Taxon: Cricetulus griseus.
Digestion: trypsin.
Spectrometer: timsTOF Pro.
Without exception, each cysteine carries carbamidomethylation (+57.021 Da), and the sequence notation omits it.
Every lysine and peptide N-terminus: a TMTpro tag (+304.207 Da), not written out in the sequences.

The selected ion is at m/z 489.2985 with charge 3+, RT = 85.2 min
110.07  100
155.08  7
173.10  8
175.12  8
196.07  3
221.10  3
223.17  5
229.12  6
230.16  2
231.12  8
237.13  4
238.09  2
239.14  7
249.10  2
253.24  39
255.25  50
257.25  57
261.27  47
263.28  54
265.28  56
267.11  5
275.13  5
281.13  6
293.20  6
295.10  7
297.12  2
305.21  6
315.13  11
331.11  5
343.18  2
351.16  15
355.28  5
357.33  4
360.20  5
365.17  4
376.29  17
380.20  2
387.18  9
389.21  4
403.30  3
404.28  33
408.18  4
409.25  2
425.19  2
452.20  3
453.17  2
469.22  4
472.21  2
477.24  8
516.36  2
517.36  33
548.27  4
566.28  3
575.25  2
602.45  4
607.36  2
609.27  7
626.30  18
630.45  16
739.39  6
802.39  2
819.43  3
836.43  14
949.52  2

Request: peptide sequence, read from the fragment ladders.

The 3+ precursor ion, m/z 489.2985, has neutral mass 1464.874 Da.

y ions in order from the C-terminus, measured from water plus a proton (19.018):
y1 175.12: +156.10 = R
y3 360.20: +185.08 = a gap, perhaps A + N, or G + Q
y5 626.30: +266.10 = a gap, perhaps E + H
y6 739.39: +113.09 = L/I
y7 836.43: +97.04 = P
y8 949.52: +113.09 = L/I
From the final y ion to the full peptide (MH+): 516.36 = a gap, perhaps L/I + V, after taking off the terminal +304.21

Beginning at a proton (1.007), read the b ions from the N-terminus:
b1 404.28: +403.27 = V with the terminal +304.21
b2 517.36: +113.08 = L/I
b3 630.45: +113.09 = L/I

Sequence with mass gaps: VLLPL<gap 266.10><gap 185.08>R. I and L are not distinguished.

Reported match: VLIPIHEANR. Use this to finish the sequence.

- HE: calculated 266.102, observed 266.10
- AN: calculated 185.080, observed 185.08
The peptide's calculated mass is 1464.874 Da.

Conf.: 0.99
Peak assignments: 175.12 (y1) | 360.20 (y3) | 626.30 (y5) | 739.39 (y6) | 836.43 (y7) | 949.52 (y8) | 404.28 (b1) | 517.36 (b2) | 630.45 (b3) | 472.21 (y4-NH3) | 609.27 (y5-NH3) | 376.29 (a1) | 602.45 (a3) | 297.12 (int(EAN-H2O)) | 315.13 (int(EAN)) | 477.24 (int(PIHE)) | 110.07 (imm. H) | 305.21 (intact tag)